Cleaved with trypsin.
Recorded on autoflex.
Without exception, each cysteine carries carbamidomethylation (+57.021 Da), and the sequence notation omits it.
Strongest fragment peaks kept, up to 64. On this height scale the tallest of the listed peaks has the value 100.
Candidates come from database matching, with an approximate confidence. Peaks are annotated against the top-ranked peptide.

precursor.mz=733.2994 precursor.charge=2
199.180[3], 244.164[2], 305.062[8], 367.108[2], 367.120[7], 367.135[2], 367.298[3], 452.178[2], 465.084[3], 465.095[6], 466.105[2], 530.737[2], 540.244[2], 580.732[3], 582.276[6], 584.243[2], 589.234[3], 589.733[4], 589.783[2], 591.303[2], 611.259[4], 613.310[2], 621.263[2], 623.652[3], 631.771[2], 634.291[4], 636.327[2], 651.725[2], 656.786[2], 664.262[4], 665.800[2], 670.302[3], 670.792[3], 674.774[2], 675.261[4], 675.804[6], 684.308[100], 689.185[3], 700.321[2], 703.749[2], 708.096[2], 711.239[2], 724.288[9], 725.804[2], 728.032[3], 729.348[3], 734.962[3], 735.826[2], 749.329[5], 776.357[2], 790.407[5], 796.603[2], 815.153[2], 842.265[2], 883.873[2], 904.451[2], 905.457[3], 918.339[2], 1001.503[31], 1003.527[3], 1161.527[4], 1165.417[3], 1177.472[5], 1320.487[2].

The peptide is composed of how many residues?
Peptide length = 14 residues.

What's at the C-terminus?
K, that is, lysine.

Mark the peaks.
305.06 (b2) | 367.12 (b3-H3PO4) | 465.10 (b3) | 611.26 (b13-H3PO4++) | 636.33 (y6) | 675.26 (b7-H3PO4) | 684.31 (precursor-H3PO4++) | 724.29 (precursor-H2O++) | 790.41 (y8) | 904.45 (y10) | 918.34 (b10-H3PO4) | 1001.50 (y11) | 1161.53 (y12)

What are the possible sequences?
* S(ph)HCPGGPGGEFGVK | 99%